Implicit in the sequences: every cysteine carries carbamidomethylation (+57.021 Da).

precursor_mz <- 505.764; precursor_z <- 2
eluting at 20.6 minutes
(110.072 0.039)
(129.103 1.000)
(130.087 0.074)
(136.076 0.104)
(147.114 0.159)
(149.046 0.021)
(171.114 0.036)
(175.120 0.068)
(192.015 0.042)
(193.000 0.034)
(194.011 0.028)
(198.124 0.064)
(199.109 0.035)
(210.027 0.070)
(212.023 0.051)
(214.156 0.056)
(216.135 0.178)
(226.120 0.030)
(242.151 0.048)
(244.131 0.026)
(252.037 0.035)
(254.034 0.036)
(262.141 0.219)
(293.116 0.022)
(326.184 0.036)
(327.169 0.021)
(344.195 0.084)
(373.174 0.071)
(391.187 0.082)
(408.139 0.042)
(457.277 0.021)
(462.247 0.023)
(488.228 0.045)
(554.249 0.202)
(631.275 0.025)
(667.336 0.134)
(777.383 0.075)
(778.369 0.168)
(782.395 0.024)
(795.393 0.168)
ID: SKQIYEDK - 0.99
Mods: none
Cleavages seen: 7 of 7
Order not shown by the fragments: none
Labelled peaks:
y1-H2O+ 129.103
y1-NH3+ 130.087
immonium Y 136.076
y1+ 147.114
b2-H2O+ 198.124
b2-NH3+ 199.109
int(QI-CO) 214.156
b2+ 216.135
int(QI) 242.151
y2-H2O+ 244.131
y2+ 262.141
int(YE) 293.116
b3-H2O+ 326.184
b3-NH3+ 327.169
b3+ 344.195
y3-H2O+ 373.174
y3+ 391.187
int(YED) 408.139
b4+ 457.277
y7++ 462.247
y4+ 554.249
y5+ 667.336
y6-H2O+ 777.383
y6-NH3+ 778.369
y6+ 795.393

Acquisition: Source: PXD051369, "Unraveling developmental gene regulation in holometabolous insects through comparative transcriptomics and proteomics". The biological source of the sample is Bombyx mori. Recorded for this sample: material: whole animal; time: egg, freshly laid (white); stage: egg. The peptides come from proteins digested with trypsin. MS instrument: Orbitrap Exploris 480 | fragmentation: HCD.